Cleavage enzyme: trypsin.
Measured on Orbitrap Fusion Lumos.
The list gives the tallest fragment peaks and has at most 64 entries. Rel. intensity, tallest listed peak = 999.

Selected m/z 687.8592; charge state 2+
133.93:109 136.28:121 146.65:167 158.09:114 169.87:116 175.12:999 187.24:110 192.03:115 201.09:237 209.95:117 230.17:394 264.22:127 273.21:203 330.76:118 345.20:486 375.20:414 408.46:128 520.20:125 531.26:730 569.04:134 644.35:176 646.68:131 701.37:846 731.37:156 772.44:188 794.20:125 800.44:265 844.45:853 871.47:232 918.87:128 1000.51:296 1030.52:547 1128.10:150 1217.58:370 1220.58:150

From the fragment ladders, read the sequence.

The neutral mass calculated from the precursor m/z 687.8592 and charge 2+ is 1373.704 Da.

Take water plus a proton (19.018) as the start and read the y series from the C-terminus:
y1 175.12: +156.10 = R
y3 375.20: +200.08 = possibly A + E
y 731.37: +356.17 = an open gap
y 844.45: +113.08 = L/I
y 1030.52: +186.07 = possibly W, or A + D, or E + G
Last y ion to whole peptide (MH+): 344.19 = D with the terminal +229.16

b ladder, read from the N-terminal end, beginning with a proton (1.007):
b1 345.20: +344.19 = D with the terminal +229.16
b 531.26: +186.06 = possibly W, or A + D, or E + G
b 644.35: +113.09 = L/I
b 701.37: +57.02 = G
b 800.44: +99.07 = V
b 871.47: +71.03 = A
b 1000.51: +129.04 = E
MH+ - H2O - last b ion: 356.19 = an open gap

Putting the steps together: [+229.1629]-D(186.06 Da)LGVAE(200.08 Da)R. This is not a full sequence. Each L may be isoleucine.

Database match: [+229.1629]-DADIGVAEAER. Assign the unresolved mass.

AD accounts for the 186.06 gap (calc. 186.064).
AE accounts for the 200.08 gap (calc. 200.080).
Its calculated mass is 1373.699 Da, and the precursor gives 1373.704.

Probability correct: 99%
What each peak is:
| m/z | ion |
|---|---|
| 158.09 | y1-NH3 |
| 175.12 | y1 |
| 201.09 | int AE |
| 230.17 | tag ion |
| 345.20 | b1 |
| 375.20 | y3 |
| 531.26 | b3 |
| 644.35 | b4 |
| 701.37 | b5 |
| 731.37 | y7 |
| 772.44 | a6 |
| 800.44 | b6 |
| 844.45 | y8 |
| 871.47 | b7 |
| 1000.51 | b8 |
| 1030.52 | y10 |